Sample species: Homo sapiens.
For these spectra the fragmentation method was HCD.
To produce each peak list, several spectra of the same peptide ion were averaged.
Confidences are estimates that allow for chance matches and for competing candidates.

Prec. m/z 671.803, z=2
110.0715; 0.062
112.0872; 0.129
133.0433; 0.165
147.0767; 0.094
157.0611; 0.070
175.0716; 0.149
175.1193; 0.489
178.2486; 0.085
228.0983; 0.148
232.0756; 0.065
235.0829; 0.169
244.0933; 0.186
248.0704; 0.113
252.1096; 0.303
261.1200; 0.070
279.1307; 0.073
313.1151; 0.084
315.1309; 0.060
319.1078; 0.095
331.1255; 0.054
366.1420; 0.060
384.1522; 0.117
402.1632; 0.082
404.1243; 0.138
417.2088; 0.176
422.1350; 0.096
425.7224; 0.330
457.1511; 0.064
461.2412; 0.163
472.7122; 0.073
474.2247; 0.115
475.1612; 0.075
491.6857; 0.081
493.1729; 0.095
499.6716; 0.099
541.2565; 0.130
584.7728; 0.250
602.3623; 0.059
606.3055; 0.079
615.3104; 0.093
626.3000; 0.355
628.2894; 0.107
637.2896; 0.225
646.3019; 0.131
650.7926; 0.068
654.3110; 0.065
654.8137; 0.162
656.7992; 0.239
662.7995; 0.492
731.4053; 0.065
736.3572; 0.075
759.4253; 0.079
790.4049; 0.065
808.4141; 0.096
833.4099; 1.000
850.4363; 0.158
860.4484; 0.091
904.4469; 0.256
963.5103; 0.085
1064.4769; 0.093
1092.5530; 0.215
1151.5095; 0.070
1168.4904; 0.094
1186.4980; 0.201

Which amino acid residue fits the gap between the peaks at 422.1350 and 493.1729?
gap=71.0379; residue=alanine (A); residue mass=71.0371

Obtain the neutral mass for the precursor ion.
1341.591 Da [(m/z − 1.00728) × 2].

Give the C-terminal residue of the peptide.
Arginine (R).

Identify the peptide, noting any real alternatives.
SSSC[+57.0215]APVYC[+57.0215]RR
Reliability: secure

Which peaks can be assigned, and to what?
imm. R-NH3 112.0872, imm. C(cam) 133.0433, a2 147.0767, b2-H2O 157.0611, b2 175.0716, y1 175.1193, internal C[+57.0215]A 232.0756, b3-H2O 244.0933, internal SC[+57.0215] 248.0704, internal SC[+57.0215]A 319.1078, b4-H2O 404.1243, y6-NH3^2 417.2088, b4 422.1350, y6^2 425.7224, y7^2 461.2412, y3-NH3 474.2247, b5-H2O 475.1612, b5 493.1729, y8^2 541.2565, y9^2 584.7728, y10^2 628.2894, y4-NH3 637.2896, y4 654.3110, p-H2O^2 662.7995, y5-NH3 736.3572, y6-NH3 833.4099, y6 850.4363, y7-NH3 904.4469, y8-NH3 1064.4769, y9-NH3 1151.5095, b10 1168.4904

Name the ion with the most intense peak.
m/z 833.4099 is labelled y6-NH3, which refers to the last 6 residues (PVYCRR), charge 1+ after loss of ammonia.

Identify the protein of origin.
Keratin-associated protein 9-3 (KRTAP9-3, Q9BYQ3), residues 93 to 103; number of other genes with the same peptide: 5.